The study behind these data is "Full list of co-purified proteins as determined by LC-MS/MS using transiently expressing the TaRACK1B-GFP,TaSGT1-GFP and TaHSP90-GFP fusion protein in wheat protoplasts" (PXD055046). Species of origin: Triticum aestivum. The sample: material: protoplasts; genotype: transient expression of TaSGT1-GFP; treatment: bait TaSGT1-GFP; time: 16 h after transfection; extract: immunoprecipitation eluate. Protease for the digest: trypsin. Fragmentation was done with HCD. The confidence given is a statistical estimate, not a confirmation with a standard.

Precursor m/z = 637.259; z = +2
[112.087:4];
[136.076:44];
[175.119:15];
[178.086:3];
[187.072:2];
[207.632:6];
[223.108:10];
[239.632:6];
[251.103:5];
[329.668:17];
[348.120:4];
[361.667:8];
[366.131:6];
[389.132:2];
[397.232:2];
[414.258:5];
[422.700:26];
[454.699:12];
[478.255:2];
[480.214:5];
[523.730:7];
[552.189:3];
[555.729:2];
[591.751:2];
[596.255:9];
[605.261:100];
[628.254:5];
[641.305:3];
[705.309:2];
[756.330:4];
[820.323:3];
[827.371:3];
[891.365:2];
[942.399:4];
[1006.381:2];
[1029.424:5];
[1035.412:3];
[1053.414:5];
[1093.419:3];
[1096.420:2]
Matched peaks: y1+ +R = 175.119, y3+ +M[Oxidation]R = 478.255, y5++ +ED = 361.667, y7++ +AD = 454.699, y9++ +SD = 555.729, b2+ +YS = 251.103, b3+ +D = 366.131, b5+ +AD = 552.189, y3-CH4SO+ = 414.258, y5-CH4SO++ = 329.668, y6-NH3+ = 820.323, y7-NH3+ = 891.365, y7-CH4SO++ = 422.700, y9-NH3+ = 1093.419, y9-CH4SO++ = 523.730, b3-H2O+ = 348.120, a2+ = 223.108, parent-CH4SO++ = 605.261, parent-H2O++ = 628.254, internal SDAD = 389.132, immonium R-NH3 = 112.087, immonium Y = 136.076
Possible identities:
  YSDADEDM[Oxidation]RR | 99%
Molecular formula: C49H76N16O22S; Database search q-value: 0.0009; Order taken from the database: A4-D5, E6-D7, M8-R9